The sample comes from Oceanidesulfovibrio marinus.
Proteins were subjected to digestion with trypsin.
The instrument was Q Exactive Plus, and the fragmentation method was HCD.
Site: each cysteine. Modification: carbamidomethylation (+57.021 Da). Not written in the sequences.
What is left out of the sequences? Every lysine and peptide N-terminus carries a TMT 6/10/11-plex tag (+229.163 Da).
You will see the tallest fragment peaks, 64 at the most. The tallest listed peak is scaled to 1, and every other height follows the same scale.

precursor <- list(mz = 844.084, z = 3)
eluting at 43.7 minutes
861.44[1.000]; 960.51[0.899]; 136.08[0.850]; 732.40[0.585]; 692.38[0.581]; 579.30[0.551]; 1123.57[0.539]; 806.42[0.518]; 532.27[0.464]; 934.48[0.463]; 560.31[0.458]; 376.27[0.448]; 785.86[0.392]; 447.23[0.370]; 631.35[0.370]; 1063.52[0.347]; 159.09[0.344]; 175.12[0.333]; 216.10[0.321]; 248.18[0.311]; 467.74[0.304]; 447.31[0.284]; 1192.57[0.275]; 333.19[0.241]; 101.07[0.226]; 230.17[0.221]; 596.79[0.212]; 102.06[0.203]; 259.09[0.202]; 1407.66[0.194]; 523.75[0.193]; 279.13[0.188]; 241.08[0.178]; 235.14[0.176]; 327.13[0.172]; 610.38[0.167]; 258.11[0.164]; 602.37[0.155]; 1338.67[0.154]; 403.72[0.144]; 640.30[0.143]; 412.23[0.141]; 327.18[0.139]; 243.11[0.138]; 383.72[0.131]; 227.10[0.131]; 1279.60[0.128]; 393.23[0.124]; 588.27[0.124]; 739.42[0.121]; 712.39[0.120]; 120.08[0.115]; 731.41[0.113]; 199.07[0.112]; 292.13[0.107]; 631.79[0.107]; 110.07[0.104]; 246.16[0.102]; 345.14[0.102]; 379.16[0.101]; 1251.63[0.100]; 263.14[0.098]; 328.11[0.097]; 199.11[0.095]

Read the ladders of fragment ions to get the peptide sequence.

The precursor is at m/z 844.084, its charge is 3+, and its neutral mass is 2529.230 Da.

Reading the y ions from the C-terminus, with water plus a proton (19.018) as the start:
y1 175.12: +156.10 = R
y2 246.16: +71.04 = A
y3 333.19: +87.03 = S
y4 447.23: +114.04 = N
y5 560.31: +113.08 = L/I
y6 631.35: +71.04 = A
y7 732.40: +101.05 = T
y8 861.44: +129.04 = E
y9 960.51: +99.07 = V
y10 1123.57: +163.06 = Y
y11 1251.63: +128.06 = Q
y12 1338.67: +87.04 = S
Gap between the last y ion and the whole peptide (MH+): 1191.57 = an open gap

b series (read from the N-terminus; start 1.007, a proton):
b1 393.23: +392.22 = Y with the terminal +229.16
b ion 579.30: +186.07 = tentatively W, or A + D, or E + G, order unknown
b ion 692.38: +113.08 = L/I
b ion 806.42: +114.04 = N
b ion 934.48: +128.06 = Q
b ion 1063.52: +129.04 = E
b ion 1192.57: +129.05 = E
b ion 1279.60: +87.03 = S
b ion 1407.66: +128.06 = Q

Combined: Y<186.07>LNQEESQYVETALNSAR. These steps give only the mass of each gap. I and L are not distinguished.

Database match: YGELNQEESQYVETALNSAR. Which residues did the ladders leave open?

- GE: calculated 186.064, observed 186.07
Peptide mass: 2529.219 Da (calculated).

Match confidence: 99%
Matched peaks: 101.07 is imm Q; 102.06 is imm E; 136.08 is imm Y; 175.12 is y(1)+; 216.10 is internal-SQ; 230.17 is intact tag; 235.14 is internal-YV-CO; 241.08 is internal-EE-H2O; 243.11 is internal-NQ; 246.16 is y(2)+; 258.11 is internal-QE; 259.09 is internal-EE; 263.14 is internal-YV; 292.13 is internal-QY; 327.13 is internal-ESQ-H2O; 333.19 is y(3)+; 345.14 is internal-ESQ; 379.16 is internal-SQY; 393.23 is b(1)+; 447.23 is y(4)+; 560.31 is y(5)+; 579.30 is b(3)+; 631.35 is y(6)+; 692.38 is b(4)+; 732.40 is y(7)+; 806.42 is b(5)+; 861.44 is y(8)+; 934.48 is b(6)+; 960.51 is y(9)+; 1063.52 is b(7)+; 1123.57 is y(10)+; 1192.57 is b(8)+; 1251.63 is y(11)+; 1279.60 is b(9)+; 1338.67 is y(12)+; 1407.66 is b(10)+